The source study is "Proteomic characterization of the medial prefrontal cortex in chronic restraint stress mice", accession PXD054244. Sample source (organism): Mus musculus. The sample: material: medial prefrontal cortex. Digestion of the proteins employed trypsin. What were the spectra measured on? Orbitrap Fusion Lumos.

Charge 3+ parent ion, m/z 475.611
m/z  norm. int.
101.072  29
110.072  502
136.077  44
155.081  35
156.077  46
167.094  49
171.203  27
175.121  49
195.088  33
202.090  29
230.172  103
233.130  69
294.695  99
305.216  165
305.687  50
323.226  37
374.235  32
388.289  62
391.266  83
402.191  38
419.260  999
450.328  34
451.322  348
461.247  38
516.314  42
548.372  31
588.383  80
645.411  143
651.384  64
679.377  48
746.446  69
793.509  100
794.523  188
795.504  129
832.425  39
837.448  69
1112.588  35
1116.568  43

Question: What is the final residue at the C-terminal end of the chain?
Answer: K (lysine).

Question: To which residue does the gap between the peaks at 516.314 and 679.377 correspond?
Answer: The observed gap, 163.063, agrees with the residue mass of tyrosine (Y), 163.063.

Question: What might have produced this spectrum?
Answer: (+304.21)-NPYTGHK(+304.21) (prob. 99%)

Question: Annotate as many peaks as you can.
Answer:
Imm-H 110.072
Imm-Y 136.077
int. GH-CO 167.094
int. GH 195.088
y2++ 294.695
whole tag 305.216
a1 391.266
b1 419.260
y1 451.322
b2 516.314
y2 588.383
y3 645.411
a3 651.384
b3 679.377
y4 746.446
b5 837.448

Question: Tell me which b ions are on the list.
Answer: b1, b2, b3 and b5.

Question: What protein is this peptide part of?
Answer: Mitogen-activated protein kinase kinase kinase kinase 3 (Map4k3, Q99JP0), residues 680 to 686; it is shared, with other genes numbering 1.